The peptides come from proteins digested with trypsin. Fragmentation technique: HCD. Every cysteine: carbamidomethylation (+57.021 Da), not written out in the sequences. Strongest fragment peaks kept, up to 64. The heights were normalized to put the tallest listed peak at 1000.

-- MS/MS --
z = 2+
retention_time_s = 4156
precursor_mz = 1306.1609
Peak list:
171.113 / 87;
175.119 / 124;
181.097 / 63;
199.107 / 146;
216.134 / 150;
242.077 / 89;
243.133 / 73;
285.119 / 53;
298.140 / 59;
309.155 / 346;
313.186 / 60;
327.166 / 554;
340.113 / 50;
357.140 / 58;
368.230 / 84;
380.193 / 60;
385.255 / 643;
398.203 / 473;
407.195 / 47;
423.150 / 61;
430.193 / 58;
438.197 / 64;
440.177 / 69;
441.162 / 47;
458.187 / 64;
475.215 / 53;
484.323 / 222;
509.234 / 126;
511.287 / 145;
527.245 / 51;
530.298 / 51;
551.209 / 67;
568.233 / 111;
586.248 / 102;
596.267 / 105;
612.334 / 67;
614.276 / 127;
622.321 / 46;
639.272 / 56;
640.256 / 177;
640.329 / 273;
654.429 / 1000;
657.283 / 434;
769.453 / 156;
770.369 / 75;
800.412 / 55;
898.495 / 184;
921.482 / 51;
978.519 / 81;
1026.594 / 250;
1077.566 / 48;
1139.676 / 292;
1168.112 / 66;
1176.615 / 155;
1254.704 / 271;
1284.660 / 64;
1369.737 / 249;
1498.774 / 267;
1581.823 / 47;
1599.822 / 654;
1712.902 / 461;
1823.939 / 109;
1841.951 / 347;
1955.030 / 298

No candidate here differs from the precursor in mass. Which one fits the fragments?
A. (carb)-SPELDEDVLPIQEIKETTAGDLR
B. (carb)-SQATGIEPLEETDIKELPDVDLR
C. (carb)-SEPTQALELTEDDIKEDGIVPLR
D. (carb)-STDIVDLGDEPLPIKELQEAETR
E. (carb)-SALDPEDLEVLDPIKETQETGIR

(carb)-SEPTQALELTEDDIKEDGIVPLR, listed as C. Ion matches (b and y): 2 for A, 1 for B, 24 for C, 1 for D and 4 for E.

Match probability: 0.99
Identified fragments: int GI 171.113 | y1 175.119 | int PT-H2O 181.097 | int PT 199.107 | b2-H2O 242.077 | int LE 243.133 | int PTQ-H2O 309.155 | int QAL 313.186 | int PTQ 327.166 | b3 357.140 | y3-NH3 368.230 | y3 385.255 | int PTQA 398.203 | a4 430.193 | b4-H2O 440.177 | b4 458.187 | y4 484.323 | int PTQAL 511.287 | b5-H2O 568.233 | b5 586.248 | b6-H2O 639.272 | b6-NH3 640.256 | int PTQALE 640.329 | y6 654.429 | b6 657.283 | y7 769.453 | b7 770.369 | y14++ 800.412 | y8 898.495 | y16++ 921.482 | y9 1026.594 | y19++ 1077.566 | y10 1139.676 | y21-NH3++ 1168.112 | y21++ 1176.615 | y11 1254.704 | y12 1369.737 | y13 1498.774 | y14-H2O 1581.823 | y14 1599.822 | y15 1712.902 | y16-H2O 1823.939 | y16 1841.951 | y17 1955.030